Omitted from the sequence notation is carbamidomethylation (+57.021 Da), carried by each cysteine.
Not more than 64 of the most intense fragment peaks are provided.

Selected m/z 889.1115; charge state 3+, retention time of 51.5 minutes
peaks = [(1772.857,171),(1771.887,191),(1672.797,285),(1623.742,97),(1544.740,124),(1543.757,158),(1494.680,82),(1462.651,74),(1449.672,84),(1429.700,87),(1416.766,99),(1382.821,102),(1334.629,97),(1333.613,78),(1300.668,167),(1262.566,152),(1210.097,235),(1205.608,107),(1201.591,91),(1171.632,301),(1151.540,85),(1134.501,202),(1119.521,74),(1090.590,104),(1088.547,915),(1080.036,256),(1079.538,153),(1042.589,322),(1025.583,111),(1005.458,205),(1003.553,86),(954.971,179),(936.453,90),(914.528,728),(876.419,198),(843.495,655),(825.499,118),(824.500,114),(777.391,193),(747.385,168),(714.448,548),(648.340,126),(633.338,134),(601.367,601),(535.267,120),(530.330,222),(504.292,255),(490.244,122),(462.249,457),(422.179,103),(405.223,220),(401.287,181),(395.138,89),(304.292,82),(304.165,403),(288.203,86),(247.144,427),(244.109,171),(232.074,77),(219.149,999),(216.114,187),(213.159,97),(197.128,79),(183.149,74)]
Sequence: FVGWPGIHVENEEEQAEIAELLR
P(correct): 0.99
Other contenders: n/a
Modified residues: none
Theoretical neutral mass: 2664.3184 Da
Cleavages seen: 18 of 22
Organism: Toxoplasma gondii
Measured neutral mass: 2664.313 Da
Stretches of unproven order: F1-V2, P5-I7, L22-R23
Matched peaks:
| m/z | ion |
|---|---|
| 216.114 | internal GW-CO |
| 219.149 | a2 |
| 244.109 | internal GW |
| 247.144 | b2 |
| 288.203 | y2 |
| 304.165 | b3 |
| 401.287 | y3 |
| 405.223 | internal PGIH |
| 462.249 | a4 |
| 490.244 | b4 |
| 504.292 | internal PGIHV |
| 530.330 | y4 |
| 601.367 | y5 |
| 633.338 | internal PGIHVE |
| 714.448 | y6 |
| 843.495 | y7 |
| 914.528 | y8 |
| 954.971 | y16^2 |
| 1042.589 | y9 |
| 1079.538 | y19-H2O^2 |
| 1080.036 | y19-NH3^2 |
| 1088.547 | y19^2 |
| 1171.632 | y10 |
| 1201.591 | y21-NH3^2 |
| 1210.097 | y21^2 |
| 1300.668 | y11 |
| 1429.700 | y12 |
| 1543.757 | y13 |
| 1623.742 | b14 |
| 1672.797 | y14 |
| 1771.887 | y15 |

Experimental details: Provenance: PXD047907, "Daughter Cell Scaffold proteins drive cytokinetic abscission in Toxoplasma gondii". Species sampled: Toxoplasma gondii GT1. Experimental condition: material: tachyzoites. Digested with trypsin. For these measurements the instrument was Q Exactive.